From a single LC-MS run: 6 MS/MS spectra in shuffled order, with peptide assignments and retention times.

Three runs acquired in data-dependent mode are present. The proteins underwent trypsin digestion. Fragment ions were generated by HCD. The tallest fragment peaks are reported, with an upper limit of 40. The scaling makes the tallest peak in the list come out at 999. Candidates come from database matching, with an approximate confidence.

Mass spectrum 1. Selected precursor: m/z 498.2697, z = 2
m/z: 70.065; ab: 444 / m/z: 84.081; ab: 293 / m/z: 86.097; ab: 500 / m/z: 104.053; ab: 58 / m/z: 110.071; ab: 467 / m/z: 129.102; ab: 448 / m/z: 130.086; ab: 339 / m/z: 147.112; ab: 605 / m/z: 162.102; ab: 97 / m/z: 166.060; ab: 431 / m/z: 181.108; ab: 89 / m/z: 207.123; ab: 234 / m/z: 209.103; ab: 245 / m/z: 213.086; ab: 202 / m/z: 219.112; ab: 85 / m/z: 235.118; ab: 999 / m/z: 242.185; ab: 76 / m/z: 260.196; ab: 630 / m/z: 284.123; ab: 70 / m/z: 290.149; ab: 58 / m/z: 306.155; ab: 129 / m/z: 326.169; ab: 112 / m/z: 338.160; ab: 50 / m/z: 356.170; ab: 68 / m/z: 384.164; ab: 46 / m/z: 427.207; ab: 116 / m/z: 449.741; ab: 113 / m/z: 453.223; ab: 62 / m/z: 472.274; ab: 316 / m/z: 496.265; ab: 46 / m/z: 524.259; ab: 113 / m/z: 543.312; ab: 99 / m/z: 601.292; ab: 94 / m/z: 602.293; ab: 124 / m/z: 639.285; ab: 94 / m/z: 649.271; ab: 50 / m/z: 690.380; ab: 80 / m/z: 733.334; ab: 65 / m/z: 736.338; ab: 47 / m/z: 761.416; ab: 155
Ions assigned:
m/z 147.112: y_1 +K
m/z 260.196: y_2 +L
m/z 472.274: y_4 +PD
m/z 543.312: y_5 +A
m/z 690.380: y_6 +F
m/z 761.416: y_7 +A
m/z 449.741: y_8(2+) +H
m/z 235.118: b_2 +PH
m/z 306.155: b_3 +A
m/z 453.223: b_4 +F
m/z 524.259: b_5 +A
m/z 736.338: b_7 +PD
m/z 129.102: y_1-18
m/z 130.086: y_1-17
m/z 242.185: y_2-18
m/z 207.123: a_2
m/z 496.265: a_5
m/z 181.108: internal HA-28
m/z 209.103: internal HA
m/z 213.086: internal PD
m/z 219.112: internal AF
m/z 284.123: internal APD
m/z 290.149: internal AFA
m/z 326.169: internal PDL
m/z 356.170: internal HAF
m/z 427.207: internal HAFA
m/z 70.065: Imm-P
m/z 84.081: Imm-K-17
m/z 86.097: Imm-L/I
m/z 110.071: Imm-H
Best hit: PHAFAPDLK
Match probability: 0.99
Close rivals: none
RT: 15.3 min

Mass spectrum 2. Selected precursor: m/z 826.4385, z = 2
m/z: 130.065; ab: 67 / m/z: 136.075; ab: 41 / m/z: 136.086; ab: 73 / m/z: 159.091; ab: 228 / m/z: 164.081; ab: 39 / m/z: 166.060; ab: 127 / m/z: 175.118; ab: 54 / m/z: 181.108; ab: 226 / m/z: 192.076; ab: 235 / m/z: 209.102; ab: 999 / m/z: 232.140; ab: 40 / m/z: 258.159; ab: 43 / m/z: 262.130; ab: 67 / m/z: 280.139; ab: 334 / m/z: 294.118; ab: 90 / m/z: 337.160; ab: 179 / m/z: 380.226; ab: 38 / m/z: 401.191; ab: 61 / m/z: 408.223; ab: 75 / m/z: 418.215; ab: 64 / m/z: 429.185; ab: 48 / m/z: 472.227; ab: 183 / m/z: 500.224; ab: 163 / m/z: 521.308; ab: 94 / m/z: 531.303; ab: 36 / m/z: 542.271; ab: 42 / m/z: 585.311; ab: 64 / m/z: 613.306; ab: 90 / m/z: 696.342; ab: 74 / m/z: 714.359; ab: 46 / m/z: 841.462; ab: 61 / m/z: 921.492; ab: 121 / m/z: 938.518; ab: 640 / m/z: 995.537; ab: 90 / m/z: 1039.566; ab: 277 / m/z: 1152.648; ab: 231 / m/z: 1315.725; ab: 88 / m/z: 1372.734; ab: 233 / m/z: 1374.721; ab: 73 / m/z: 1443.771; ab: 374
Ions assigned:
m/z 175.118: y_1 +R
m/z 232.140: y_2 +G
m/z 418.215: y_3 +W
m/z 531.303: y_4 +I
m/z 841.462: y_7 +PNV
m/z 938.518: y_8 +P
m/z 1039.566: y_9 +T
m/z 1152.648: y_10 +L
m/z 1372.734: y_12 +GY
m/z 1443.771: y_13 +A
m/z 209.102: b_2 +AH
m/z 280.139: b_3 +A
m/z 337.160: b_4 +G
m/z 500.224: b_5 +Y
m/z 613.306: b_6 +L
m/z 714.359: b_7 +T
m/z 401.191: y_3-17
m/z 921.492: y_8-17
m/z 262.130: b_3-18
m/z 696.342: b_7-18
m/z 181.108: a_2
m/z 472.227: a_5
m/z 585.311: a_6
m/z 408.223: internal PPNV
m/z 429.185: internal HAGY
m/z 521.308: internal PPNVI
m/z 136.075: Imm-Y
m/z 159.091: Imm-W
Best hit: AHAGYLTPPNVIWGR
Match probability: 0.99
Close rivals: none
RT: 23.8 min

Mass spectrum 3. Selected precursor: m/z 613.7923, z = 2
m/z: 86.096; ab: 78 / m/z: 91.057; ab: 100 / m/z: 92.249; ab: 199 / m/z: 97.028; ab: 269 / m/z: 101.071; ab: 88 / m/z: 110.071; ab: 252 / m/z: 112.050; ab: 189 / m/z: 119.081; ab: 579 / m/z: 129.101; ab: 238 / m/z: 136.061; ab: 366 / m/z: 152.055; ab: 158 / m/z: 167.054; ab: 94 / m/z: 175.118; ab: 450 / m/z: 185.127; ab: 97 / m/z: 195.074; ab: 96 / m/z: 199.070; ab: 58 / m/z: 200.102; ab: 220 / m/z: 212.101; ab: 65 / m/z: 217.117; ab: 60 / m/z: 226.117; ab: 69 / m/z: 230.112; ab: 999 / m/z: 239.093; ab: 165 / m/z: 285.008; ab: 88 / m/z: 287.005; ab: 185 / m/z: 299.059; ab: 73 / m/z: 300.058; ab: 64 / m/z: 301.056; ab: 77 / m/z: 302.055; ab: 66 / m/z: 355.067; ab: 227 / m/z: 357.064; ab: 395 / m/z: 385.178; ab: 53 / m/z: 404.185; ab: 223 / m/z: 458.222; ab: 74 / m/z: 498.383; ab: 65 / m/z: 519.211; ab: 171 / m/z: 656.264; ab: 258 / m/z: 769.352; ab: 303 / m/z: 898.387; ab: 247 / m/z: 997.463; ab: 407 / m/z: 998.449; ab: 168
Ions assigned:
m/z 175.118: y_1 +R
m/z 404.185: y_3 +ND
m/z 519.211: y_4 +D
m/z 656.264: y_5 +H
m/z 769.352: y_6 +L
m/z 385.178: y_6(2+)
m/z 898.387: y_7 +E
m/z 997.463: y_8 +V
m/z 230.112: b_2 +TQ
m/z 458.222: b_4 +VE
m/z 212.101: b_2-18
m/z 86.096: Imm-L/I
m/z 101.071: Imm-Q
m/z 110.071: Imm-H
Best hit: TQVELHDNDR
Match probability: 0.99
Close rivals: none
RT: 12.2 min

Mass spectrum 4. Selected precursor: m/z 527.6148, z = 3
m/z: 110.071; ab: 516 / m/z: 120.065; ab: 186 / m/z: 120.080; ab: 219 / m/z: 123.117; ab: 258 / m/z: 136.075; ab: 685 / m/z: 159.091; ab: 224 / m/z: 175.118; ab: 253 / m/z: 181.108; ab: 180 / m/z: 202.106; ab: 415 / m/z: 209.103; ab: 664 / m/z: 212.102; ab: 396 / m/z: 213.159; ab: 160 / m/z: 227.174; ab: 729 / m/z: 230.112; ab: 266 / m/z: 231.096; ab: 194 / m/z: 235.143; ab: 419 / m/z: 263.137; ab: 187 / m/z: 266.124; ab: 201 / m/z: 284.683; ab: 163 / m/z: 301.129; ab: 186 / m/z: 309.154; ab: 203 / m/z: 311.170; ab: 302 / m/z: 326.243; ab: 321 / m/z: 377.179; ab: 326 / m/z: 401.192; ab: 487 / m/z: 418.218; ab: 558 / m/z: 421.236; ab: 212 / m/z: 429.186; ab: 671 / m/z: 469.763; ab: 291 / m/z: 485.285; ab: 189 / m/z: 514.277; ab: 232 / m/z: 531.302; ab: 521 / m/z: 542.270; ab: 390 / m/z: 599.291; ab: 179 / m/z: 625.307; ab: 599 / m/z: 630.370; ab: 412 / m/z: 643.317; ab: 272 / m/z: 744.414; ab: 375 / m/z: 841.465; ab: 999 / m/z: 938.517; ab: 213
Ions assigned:
m/z 175.118: y_1 +R
m/z 418.218: y_3 +WG
m/z 531.302: y_4 +I
m/z 630.370: y_5 +V
m/z 744.414: y_6 +N
m/z 841.465: y_7 +P
m/z 421.236: y_7(2+)
m/z 938.517: y_8 +P
m/z 469.763: y_8(2+)
m/z 209.103: b_2 +HA
m/z 266.124: b_3 +G
m/z 429.186: b_4 +Y
m/z 542.270: b_5 +L
m/z 643.317: b_6 +T
m/z 401.192: y_3-17
m/z 514.277: y_4-17
m/z 625.307: b_6-18
m/z 181.108: a_2
m/z 212.102: internal PN
m/z 213.159: internal VI
m/z 309.154: internal PPN
m/z 311.170: internal PNV
m/z 110.071: Imm-H
m/z 136.075: Imm-Y
m/z 159.091: Imm-W
Best hit: HAGYLTPPNVIWGR
Match probability: 0.99
Close rivals: none
RT: 23.5 min

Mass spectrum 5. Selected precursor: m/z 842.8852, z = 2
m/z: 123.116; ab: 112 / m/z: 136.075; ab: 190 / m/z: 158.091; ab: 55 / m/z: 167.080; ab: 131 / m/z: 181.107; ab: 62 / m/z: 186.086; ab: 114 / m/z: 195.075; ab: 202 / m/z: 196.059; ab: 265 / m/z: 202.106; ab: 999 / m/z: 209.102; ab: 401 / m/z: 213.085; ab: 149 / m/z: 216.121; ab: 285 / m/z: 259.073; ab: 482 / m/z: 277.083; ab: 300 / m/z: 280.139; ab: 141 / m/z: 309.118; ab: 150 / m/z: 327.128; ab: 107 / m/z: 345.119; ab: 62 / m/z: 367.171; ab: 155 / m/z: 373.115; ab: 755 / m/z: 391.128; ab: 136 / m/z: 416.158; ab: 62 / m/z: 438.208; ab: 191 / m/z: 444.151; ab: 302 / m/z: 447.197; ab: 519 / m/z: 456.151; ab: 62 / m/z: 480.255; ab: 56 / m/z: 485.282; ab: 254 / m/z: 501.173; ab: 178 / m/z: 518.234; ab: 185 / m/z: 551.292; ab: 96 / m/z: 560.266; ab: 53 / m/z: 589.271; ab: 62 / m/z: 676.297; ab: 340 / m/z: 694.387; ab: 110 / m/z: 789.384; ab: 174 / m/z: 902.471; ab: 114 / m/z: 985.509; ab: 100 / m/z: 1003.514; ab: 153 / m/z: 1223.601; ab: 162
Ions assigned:
m/z 447.197: y_4
m/z 518.234: y_5 +A
m/z 589.271: y_6 +A
m/z 676.297: y_7 +S
m/z 789.384: y_8 +I
m/z 902.471: y_9 +L
m/z 1003.514: y_10 +T
m/z 1223.601: y_12 +GY
m/z 277.083: b_2 +EM(+15.99)
m/z 391.128: b_3 +N
m/z 985.509: y_10-18
m/z 213.085: b_2-64
m/z 259.073: b_2-18
m/z 327.128: b_3-64
m/z 373.115: b_3-18
m/z 444.151: b_4-18
m/z 501.173: b_5-18
m/z 158.091: internal NA-28
m/z 181.107: internal AH-28
m/z 186.086: internal NA
m/z 209.102: internal AH
m/z 280.139: internal AAH
m/z 367.171: internal SAAH
m/z 136.075: Imm-Y
Best hit: EM(+15.99)NAGYTLISAAHAGY
Match probability: 0.99
Close rivals: none
RT: 23.3 min

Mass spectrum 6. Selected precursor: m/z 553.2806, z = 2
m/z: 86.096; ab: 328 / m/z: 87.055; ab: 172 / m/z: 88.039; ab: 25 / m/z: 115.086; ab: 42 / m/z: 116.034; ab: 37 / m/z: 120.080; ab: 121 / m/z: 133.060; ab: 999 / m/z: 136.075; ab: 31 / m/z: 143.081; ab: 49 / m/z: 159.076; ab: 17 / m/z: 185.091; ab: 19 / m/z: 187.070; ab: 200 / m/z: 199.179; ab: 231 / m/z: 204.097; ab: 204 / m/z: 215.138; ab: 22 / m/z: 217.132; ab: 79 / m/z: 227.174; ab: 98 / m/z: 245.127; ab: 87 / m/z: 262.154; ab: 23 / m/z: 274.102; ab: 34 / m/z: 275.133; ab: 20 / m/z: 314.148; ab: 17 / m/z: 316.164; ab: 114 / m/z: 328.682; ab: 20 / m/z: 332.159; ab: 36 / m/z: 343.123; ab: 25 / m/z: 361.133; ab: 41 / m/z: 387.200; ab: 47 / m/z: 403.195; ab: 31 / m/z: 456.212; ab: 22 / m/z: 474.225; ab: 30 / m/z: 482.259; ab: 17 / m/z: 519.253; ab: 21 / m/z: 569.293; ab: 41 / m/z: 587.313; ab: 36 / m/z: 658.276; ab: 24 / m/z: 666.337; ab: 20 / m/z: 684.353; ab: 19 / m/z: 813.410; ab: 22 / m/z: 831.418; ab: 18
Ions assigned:
m/z 133.060: y_1 +N
m/z 204.097: y_2 +A
m/z 275.133: y_3 +A
m/z 519.253: y_5 +PF
m/z 227.174: b_2 +LL
m/z 684.353: b_7
m/z 831.418: b_8 +F
m/z 116.034: y_1-17
m/z 187.070: y_2-17
m/z 482.259: b_5-18
m/z 569.293: b_6-18
m/z 666.337: b_7-18
m/z 813.410: b_8-18
m/z 199.179: a_2
m/z 115.086: internal AA-28
m/z 143.081: internal AA
m/z 159.076: internal TG
m/z 185.091: internal SP
m/z 215.138: internal LT
m/z 217.132: internal PF-28
m/z 245.127: internal PF
m/z 274.102: internal TGD
m/z 314.148: internal SPF-18
m/z 316.164: internal PFA
m/z 332.159: internal SPF
m/z 361.133: internal TGDS
m/z 387.200: internal PFAA
m/z 403.195: internal SPFA
m/z 86.096: Imm-L/I
m/z 87.055: Imm-N
m/z 88.039: Imm-D
m/z 120.080: Imm-F
Best hit: LLTGDSPFAAN
Match probability: 0.99
Close rivals: none
RT: 22.8 min